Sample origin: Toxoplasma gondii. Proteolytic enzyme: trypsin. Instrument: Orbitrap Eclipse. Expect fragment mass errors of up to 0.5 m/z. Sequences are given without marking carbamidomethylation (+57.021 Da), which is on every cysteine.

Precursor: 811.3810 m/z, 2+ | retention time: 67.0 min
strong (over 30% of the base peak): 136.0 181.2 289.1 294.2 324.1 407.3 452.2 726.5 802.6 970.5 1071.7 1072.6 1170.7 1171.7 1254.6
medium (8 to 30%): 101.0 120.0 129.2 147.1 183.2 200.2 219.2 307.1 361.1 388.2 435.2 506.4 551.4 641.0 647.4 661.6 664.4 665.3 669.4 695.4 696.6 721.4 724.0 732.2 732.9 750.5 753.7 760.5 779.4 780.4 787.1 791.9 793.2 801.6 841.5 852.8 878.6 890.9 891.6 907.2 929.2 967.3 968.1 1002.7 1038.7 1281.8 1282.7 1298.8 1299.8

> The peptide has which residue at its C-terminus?
It is lysine (K).

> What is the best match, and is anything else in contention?
* YCQVTEDGYVIFK (secure, 99%)

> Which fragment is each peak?
120.0	immonium F
129.2	y1-H2O
147.1	y1
294.2	y2
324.1	b2
407.3	y3
435.2	b3-NH3
452.2	b3
506.4	y4
551.4	b4
669.4	y5
726.5	y6
802.6	prec-H2O(2+)
841.5	y7
970.5	y8
1071.7	y9
1072.6	y9 13C
1170.7	y10
1171.7	y10 13C
1298.8	y11
1299.8	y11 13C

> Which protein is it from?
Uncharacterized protein (TGME49_246720, A0A125YIW9), residues 84 to 96.

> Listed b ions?
b2, b3 and b4.

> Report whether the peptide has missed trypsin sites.
None.

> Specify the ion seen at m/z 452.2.
You are looking at b3 at m/z 452.2, which corresponds to the first 3 residues (YCQ), charge 1+.